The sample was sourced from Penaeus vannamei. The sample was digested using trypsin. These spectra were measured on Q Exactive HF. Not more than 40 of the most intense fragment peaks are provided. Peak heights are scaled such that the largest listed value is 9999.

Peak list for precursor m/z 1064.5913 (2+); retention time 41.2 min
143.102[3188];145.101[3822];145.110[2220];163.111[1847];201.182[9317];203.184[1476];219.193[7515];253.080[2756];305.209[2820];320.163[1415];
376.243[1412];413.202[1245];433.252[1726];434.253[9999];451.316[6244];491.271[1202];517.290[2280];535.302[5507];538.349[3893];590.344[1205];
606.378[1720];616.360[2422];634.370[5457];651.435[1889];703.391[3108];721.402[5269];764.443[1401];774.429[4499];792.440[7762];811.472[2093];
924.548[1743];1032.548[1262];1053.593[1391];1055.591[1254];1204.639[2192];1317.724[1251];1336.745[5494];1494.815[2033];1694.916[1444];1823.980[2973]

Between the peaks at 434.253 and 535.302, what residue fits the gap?
Subtraction gives 101.049, which matches the residue mass of threonine (T) (101.048).

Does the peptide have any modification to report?
Yes. Mods: an iTRAQ 8-plex tag on the N-terminus, carbamidomethylation on C11 and an iTRAQ 8-plex tag on K14.

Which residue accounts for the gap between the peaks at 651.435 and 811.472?
Spacing 160.037 -> cysteine (C) with carbamidomethylation, residue mass 160.031.

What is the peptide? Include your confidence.
1. (+304.21)-ETVSAPSVELC(+57.02)LSK(+304.21), very high, 99%

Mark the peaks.
413.20: int. PSVE | 434.25: b1 | 451.32: y1 | 517.29: b2-H2O | 535.30: b2 | 538.35: y2 | 606.38: a3 | 616.36: b3-H2O | 634.37: b3 | 651.44: y3 | 703.39: b4-H2O | 721.40: b4 | 764.44: a5 | 774.43: b5-H2O | 792.44: b5 | 811.47: y4 | 924.55: y5 | 1053.59: y6 | 1055.59: p-H2O 2+ | 1204.64: b9 | 1317.72: b10 | 1336.75: y9 | 1494.82: y11 | 1694.92: y13

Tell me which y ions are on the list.
y1, y2, y3, y4, y5, y6, y9, y11 and y13.

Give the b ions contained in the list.
b1, b2, b3, b4, b5, b9 and b10.